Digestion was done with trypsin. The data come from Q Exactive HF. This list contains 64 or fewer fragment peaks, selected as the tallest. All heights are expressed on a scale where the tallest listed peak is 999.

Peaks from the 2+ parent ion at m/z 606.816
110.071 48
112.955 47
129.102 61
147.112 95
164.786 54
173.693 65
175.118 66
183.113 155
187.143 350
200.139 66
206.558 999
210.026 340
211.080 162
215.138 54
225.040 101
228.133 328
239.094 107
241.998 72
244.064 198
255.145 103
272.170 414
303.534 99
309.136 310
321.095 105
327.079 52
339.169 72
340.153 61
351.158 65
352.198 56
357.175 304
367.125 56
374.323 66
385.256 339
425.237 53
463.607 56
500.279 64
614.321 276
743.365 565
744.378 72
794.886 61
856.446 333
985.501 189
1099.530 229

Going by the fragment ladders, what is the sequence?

The precursor ion (m/z 606.816, charge 2+) has a neutral mass of 1211.617 Da.

y series, read from the C-terminus, starting from water plus a proton (19.018):
y1 175.118: +156.100 = R
y2 272.170: +97.052 = P
y3 385.256: +113.086 = L/I
y4 500.279: +115.023 = D
y5 614.321: +114.042 = N
y6 743.365: +129.044 = E
y7 856.446: +113.081 = L/I
y8 985.501: +129.055 = E
y9 1099.530: +114.029 = N
Difference between MH+ and the last y ion: 113.09 = L/I

The b ions, taken from the N-terminus, build up from a proton (1.007):
b2 228.133: +227.126 = maybe A + R, or L/I + N, or Q + V; order not shown
b3 357.175: +129.042 = E

The match is the peptide INEIENDIPR. Its calculated mass is 1211.615 Da. Caveat: nothing in these steps tells L from I.

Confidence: confident, 99%
Fragment matches:
y1 175.118
y2 272.170
y3 385.256
y4 500.279
y5 614.321
y6 743.365
y7 856.446
y8 985.501
y9 1099.530
b2 228.133
b3 357.175
y2-NH3 255.145
b3-H2O 339.169
b3-NH3 340.153
a2 200.139